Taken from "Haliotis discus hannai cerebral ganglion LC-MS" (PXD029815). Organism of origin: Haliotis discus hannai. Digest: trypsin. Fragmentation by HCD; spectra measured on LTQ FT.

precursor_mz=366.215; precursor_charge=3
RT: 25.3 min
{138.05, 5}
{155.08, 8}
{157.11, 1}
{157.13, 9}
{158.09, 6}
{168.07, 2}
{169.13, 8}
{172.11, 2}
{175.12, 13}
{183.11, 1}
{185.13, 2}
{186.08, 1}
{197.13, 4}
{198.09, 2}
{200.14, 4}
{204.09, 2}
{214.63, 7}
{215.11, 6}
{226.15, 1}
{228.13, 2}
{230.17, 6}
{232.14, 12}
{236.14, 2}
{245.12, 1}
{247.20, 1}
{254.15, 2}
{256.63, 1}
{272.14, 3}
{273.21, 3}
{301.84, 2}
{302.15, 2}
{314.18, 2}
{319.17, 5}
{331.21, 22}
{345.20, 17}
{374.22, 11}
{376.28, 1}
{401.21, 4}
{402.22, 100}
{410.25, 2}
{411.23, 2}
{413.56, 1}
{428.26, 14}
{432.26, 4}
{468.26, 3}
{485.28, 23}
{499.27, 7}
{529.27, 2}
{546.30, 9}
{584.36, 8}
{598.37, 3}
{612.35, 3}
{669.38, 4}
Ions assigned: 175.12 -> y_1+ +R; 232.14 -> y_2+ +G; 331.21 -> y_3+ +V; 428.26 -> y_4+ +P; 214.63 -> y_4++; 485.28 -> y_5+ +G; 598.37 -> y_6+ +L; 345.20 -> b_1+ +[TMT6plex]-D; 402.22 -> b_2+ +G; 499.27 -> b_3+ +P; 612.35 -> b_4+ +L; 669.38 -> b_5+ +G; 157.11 -> y_1-H2O+; 158.09 -> y_1-NH3+; 215.11 -> y_2-NH3+; 314.18 -> y_3-NH3+; 410.25 -> y_4-H2O+; 411.23 -> y_4-NH3+; 468.26 -> y_5-NH3+; 374.22 -> a_2+; 584.36 -> a_4+; 155.08 -> internal GP; 169.13 -> internal PV-CO; 197.13 -> internal PV; 254.15 -> internal GPV; 230.17 -> whole tag
Candidate peptides:
1. [TMT6plex]-DGPLGPVGR - 99%
Elemental formula: C45[13C]4H82N13[15N]O14
Calculated mass: 1095.6239 Da
Explained intensity: 80%
Bonds covered: 8 of 8
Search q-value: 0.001
Source protein: Type I collagen (A0A3G1ZIU1)
Location: 957-965
Measured neutral mass: 1095.623 Da
Residues the ladder does not order: none